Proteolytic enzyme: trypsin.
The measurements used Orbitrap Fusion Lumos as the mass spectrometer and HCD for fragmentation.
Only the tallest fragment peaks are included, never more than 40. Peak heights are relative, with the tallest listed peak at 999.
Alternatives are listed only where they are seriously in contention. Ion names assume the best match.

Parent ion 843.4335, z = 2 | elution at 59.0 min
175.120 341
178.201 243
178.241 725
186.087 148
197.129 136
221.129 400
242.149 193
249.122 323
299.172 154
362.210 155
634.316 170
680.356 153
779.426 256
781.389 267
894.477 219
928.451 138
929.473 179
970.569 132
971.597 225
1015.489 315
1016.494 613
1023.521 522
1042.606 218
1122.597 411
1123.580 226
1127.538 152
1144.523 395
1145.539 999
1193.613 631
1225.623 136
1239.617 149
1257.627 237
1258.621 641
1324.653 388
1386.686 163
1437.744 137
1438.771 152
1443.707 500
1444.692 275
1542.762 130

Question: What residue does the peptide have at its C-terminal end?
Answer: That is arginine (R).

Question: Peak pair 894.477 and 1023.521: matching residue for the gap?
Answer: The observed gap, 129.044, agrees with the residue mass of glutamate (E), 129.043.

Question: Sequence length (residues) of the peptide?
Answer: Residues: 15.

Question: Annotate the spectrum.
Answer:
- 175.120: y1
- 779.426: y7
- 894.477: y8
- 1023.521: y9
- 1122.597: y10
- 1193.613: y11
- 1324.653: y12
- 1437.744: y13
- 249.122: b2
- 362.210: b3
- 221.129: a2

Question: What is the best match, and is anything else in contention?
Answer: TFLMAVEDVFSITGR
Probability: 0.99

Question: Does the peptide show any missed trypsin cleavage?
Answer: Zero missed sites.

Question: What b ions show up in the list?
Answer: b2 and b3.